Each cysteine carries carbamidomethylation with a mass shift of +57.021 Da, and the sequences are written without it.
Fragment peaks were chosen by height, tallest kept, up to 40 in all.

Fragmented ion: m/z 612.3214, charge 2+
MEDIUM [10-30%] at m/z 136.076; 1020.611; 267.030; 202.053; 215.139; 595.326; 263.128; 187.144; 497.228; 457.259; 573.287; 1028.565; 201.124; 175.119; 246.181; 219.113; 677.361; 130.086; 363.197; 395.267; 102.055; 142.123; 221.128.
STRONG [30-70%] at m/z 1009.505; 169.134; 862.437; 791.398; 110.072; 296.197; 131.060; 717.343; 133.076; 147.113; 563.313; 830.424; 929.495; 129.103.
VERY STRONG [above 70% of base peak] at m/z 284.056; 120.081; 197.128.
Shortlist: {"LTFANNSLTSR": "very high"}
Mods: none; Error: -1.9 ppm; Share of listed intensity explained: 34%; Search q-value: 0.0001; Source protein: Neutral alpha-glucosidase AB (ganabb, F1Q6Z9); Organism: Danio rerio; Neutral mass: 1222.628 Da
What each peak is: 175.119 -> y1; 363.197 -> y3; 563.313 -> y5; 677.361 -> y6; 791.398 -> y7; 862.437 -> y8; 1009.505 -> y9; 215.139 -> b2; 197.128 -> b2-H2O; 187.144 -> a2; 120.081 -> F immonium

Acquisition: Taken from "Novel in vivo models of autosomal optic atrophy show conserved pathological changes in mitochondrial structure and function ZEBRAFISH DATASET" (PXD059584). The sample under study is from Danio rerio. Recorded for this sample: material: larval heads. Cleaved with trypsin. Source instrument: Q Exactive. The peak lists were processed by MaxQuant, which moves fragments of known charge to their 1+ m/z.